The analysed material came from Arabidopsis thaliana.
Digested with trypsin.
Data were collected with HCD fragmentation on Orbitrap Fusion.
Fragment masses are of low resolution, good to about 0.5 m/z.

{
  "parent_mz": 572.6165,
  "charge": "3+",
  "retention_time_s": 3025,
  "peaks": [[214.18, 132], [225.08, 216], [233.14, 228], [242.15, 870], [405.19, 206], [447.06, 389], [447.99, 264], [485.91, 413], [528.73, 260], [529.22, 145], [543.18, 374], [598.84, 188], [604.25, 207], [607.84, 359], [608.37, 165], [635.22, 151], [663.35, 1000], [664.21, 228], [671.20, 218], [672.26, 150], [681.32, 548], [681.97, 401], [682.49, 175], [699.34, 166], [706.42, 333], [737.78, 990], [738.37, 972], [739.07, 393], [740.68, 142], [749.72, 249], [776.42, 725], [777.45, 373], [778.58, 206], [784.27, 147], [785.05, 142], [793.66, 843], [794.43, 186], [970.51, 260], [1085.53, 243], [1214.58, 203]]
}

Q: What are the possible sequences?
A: LQLFEDGHLTDSQGR - 99%

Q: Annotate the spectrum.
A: 447.06 [y4]; 663.35 [y6]; 776.42 [y7]; 970.51 [y9]; 485.91 [y9++]; 1085.53 [y10]; 543.18 [y10++]; 1214.58 [y11]; 607.84 [y11++]; 681.32 [y12++]; 737.78 [y13++]; 242.15 [b2]; 635.22 [b11++]; 598.84 [y11-H2O++]; 225.08 [b2-NH3]; 214.18 [a2 or y2-H2O]; 664.21 [y6 13C]; 777.45 [y7 13C]